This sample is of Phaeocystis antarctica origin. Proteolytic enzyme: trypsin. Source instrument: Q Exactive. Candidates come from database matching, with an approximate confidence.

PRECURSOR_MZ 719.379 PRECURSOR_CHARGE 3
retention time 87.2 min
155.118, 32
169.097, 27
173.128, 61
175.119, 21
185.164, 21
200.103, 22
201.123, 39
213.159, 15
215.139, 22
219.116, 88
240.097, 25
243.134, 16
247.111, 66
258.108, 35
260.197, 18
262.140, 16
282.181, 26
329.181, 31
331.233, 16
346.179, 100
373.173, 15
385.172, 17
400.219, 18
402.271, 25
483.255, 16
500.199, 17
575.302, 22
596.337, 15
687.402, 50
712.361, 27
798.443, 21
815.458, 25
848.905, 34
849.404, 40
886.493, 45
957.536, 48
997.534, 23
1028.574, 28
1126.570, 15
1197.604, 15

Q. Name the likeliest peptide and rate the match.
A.
1) SIQATLEQEQAAAQGEVAALK (prob. 0.99)

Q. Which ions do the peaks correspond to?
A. 173.13: a2; 201.12: b2; 260.20: y2; 329.18: b3; 331.23: y3; 400.22: b4; 402.27: y4; 483.26: b5-H2O; 596.34: b6-H2O; 687.40: y7; 798.44: y8-NH3; 815.46: y8; 886.49: y9; 957.54: y10; 1028.57: y11
Likely interfering peptide: M(ox)VVLPATDDAEATLHALEDK (3+), giving 247.11: b2; 262.14: y2; 346.18: b3; 575.30: y5; 712.36: y6; 997.53: y9; 1126.57: y10; 1197.60: y11